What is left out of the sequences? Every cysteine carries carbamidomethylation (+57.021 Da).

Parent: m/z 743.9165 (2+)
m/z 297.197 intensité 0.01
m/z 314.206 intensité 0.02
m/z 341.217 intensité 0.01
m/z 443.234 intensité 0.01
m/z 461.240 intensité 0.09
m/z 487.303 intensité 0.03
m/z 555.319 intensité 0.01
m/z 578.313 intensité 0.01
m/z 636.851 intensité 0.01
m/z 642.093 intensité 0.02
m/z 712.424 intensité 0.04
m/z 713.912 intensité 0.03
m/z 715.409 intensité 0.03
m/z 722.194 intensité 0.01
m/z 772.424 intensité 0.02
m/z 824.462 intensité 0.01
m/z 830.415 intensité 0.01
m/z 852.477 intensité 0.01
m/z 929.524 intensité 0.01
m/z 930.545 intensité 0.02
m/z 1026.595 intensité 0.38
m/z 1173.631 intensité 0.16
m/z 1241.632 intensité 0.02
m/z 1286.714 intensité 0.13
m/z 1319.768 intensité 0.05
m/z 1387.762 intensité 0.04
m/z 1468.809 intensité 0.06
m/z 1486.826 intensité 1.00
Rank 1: VTIM(ox)PK(hib)DIQLAR
Est. probability: 90%
Modified residues: oxidation on M4 and hydroxyisobutyrylation on K6; Chemical formula: C65H115N17O20S; Residues the ladder does not order: P5-K6, D7-I8, Q9-R12
Fragment annotation:
m/z 297.197 intensité 0.01 <n/a>
m/z 314.206 intensité 0.02 <b3>
m/z 341.217 intensité 0.01 <n/a>
m/z 443.234 intensité 0.01 <b4-H2O>
m/z 461.240 intensité 0.09 <b4>
m/z 487.303 intensité 0.03 <y4>
m/z 555.319 intensité 0.01 <n/a>
m/z 578.313 intensité 0.01 <y9-H2O++>
m/z 636.851 intensité 0.01 <n/a>
m/z 642.093 intensité 0.02 <n/a>
m/z 712.424 intensité 0.04 <n/a>
m/z 713.912 intensité 0.03 <n/a>
m/z 715.409 intensité 0.03 <y6>
m/z 722.194 intensité 0.01 <n/a>
m/z 772.424 intensité 0.02 <b6>
m/z 824.462 intensité 0.01 <n/a>
m/z 830.415 intensité 0.01 <n/a>
m/z 852.477 intensité 0.01 <n/a>
m/z 929.524 intensité 0.01 <n/a>
m/z 930.545 intensité 0.02 <n/a>
m/z 1026.595 intensité 0.38 <y8>
m/z 1173.631 intensité 0.16 <y9>
m/z 1241.632 intensité 0.02 <n/a>
m/z 1286.714 intensité 0.13 <y10>
m/z 1319.768 intensité 0.05 <n/a>
m/z 1387.762 intensité 0.04 <y11>
m/z 1468.809 intensité 0.06 <n/a>
m/z 1486.826 intensité 1.00 <parent>

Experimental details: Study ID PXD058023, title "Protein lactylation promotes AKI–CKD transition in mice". Species: Mus musculus. Conditions of this sample: material: kidney. The digest was prepared with trypsin. The mass spectrometer was timsTOF Pro. Peaks come from MaxQuant's processed lists, in which most multiply charged fragments are given as 1+.